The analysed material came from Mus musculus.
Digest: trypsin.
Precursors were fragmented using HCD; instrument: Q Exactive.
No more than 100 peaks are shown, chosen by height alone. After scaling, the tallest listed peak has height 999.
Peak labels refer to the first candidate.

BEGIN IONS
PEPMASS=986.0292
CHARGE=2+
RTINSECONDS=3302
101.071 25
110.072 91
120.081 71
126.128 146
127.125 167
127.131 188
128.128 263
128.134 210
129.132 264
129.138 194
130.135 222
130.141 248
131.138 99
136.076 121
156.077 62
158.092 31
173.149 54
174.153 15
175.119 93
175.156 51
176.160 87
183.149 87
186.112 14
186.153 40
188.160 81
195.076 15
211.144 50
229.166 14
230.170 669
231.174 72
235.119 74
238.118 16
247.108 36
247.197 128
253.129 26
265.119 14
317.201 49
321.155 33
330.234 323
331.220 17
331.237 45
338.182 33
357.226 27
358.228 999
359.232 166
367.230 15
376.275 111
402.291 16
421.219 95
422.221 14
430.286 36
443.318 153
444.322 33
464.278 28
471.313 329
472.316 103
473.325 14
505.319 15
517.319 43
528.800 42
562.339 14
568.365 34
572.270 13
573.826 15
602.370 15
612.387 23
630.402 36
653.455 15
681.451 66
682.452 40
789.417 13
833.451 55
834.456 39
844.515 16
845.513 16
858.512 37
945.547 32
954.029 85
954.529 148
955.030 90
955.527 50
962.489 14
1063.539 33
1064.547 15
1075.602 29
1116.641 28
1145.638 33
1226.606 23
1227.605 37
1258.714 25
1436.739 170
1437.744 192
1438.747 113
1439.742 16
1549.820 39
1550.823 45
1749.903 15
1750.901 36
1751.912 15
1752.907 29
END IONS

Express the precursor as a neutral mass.
Subtract 1.00728 from the m/z and multiply the result by 2: 1970.044 Da.

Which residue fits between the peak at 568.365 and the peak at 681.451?
Gap: 113.086 | Match: leucine or isoleucine (L/I) | Residue mass: 113.084

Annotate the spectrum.
y(1) 175.119
y(2) 338.182
b(1) 358.228
b(2) 471.313
b(3) 568.365
b(4) 681.451
b(5) 844.515
b(8) 1145.638
b(9) 1258.714
y(1)-NH3 158.092
y(2)-NH3 321.155
y(3)-CH4SO 421.219
y(7)-CH4SO 833.451
y(8)-CH4SO 962.489
y(9)-CH4SO 1063.539
y(10)-CH4SO 1226.606
y(12)-CH4SO 1436.739
y(13)-CH4SO 1549.820
a(1) 330.234
a(2) 443.318
a(4) 653.455
precursor-CH4SO^2 954.029
Imm-Q 101.071
Imm-Y 136.076
tag ion 230.170
tag reporter 126.128
tag reporter 127.125
tag reporter 127.131
tag reporter 128.128
tag reporter 128.134
tag reporter 129.132
tag reporter 129.138
tag reporter 130.135
tag reporter 130.141
tag reporter 131.138
tag ion+i 231.174
a(1)+i 331.237
b(1)+i 359.232
y(3)-CH4SO+i 422.221
a(2)+i 444.322
b(2)+i 472.316
b(4)+i 682.452
y(7)-CH4SO+i 834.456
b(5)+i 845.513
precursor-CH4SO^2+i 954.529
precursor-CH4SO^2+2i 955.030
precursor-CH4SO^2+3i 955.527
y(9)-CH4SO+i 1064.547
y(12)-CH4SO+i 1437.744
y(12)-CH4SO+2i 1438.747
y(12)-CH4SO+3i 1439.742
y(13)-CH4SO+i 1550.823

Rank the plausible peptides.
[+229.1629]-QLPIYTEAIVEM[+15.9949]YR
Certainty: 0.99
Alternative assignments: none close

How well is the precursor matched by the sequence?
Error +2.7 ppm vs. calculated m/z 986.0266.

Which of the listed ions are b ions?
b1, b2, b3, b4, b5, b8 and b9.

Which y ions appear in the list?
y1 and y2.